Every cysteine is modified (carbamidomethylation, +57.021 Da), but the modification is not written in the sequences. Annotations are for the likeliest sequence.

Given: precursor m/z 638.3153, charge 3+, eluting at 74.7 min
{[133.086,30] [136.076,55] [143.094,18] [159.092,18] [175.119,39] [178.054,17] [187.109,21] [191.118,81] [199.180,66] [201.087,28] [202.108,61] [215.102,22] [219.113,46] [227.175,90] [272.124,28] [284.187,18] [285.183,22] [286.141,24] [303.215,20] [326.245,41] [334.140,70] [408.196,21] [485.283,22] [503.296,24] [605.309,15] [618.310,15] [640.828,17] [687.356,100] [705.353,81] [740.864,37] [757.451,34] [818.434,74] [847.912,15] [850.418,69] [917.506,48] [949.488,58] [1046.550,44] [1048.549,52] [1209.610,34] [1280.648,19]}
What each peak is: immonium Y at 136.076; y1 at 175.119; int DV-CO at 187.109; a2 at 191.118; int AE at 201.087; int DV at 215.102; b2 at 219.113; int AEA at 272.124; int ADV at 286.141; y2 at 303.215; b3 at 334.140; y4-H2O at 485.283; y4 at 503.296; y10²⁺ at 605.309; y11²⁺ at 640.828; y6 at 705.353; y13²⁺ at 740.864; y7 at 818.434; y15²⁺ at 847.912; y8 at 917.506; y9 at 1046.550; y10 at 1209.610; y11 at 1280.648
Peptide call: FADVAEAYEVLSDAEKR
Confidence: near certain, 99%
Mods: none; Precursor mass error: +1.4 ppm; Cleavages seen: 12 of 16; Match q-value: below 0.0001; Protein: DnaJ homolog subfamily C member 16 (Esi_0029_0127, D7FVE4); Order not shown by the fragments: F1-A2, A5-E6, S12-D13, A14-E15
Apparently also in the isolation window: LLVVYPWTQR (2+), giving b2 at 227.175; b3 at 326.245; y5 at 687.356; y6 at 850.418; y7 at 949.488

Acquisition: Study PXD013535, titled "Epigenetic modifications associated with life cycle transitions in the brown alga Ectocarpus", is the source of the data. Sampled organism(s): Ectocarpus siliculosus. Recorded for this sample: strain: Ec32; material: histones from isolated nuclei; extract: acid-extracted histones, SDS-PAGE gel band, protease digest. The enzyme used for digestion was trypsin. The measurements used Q Exactive HF-X as the mass spectrometer and HCD for fragmentation.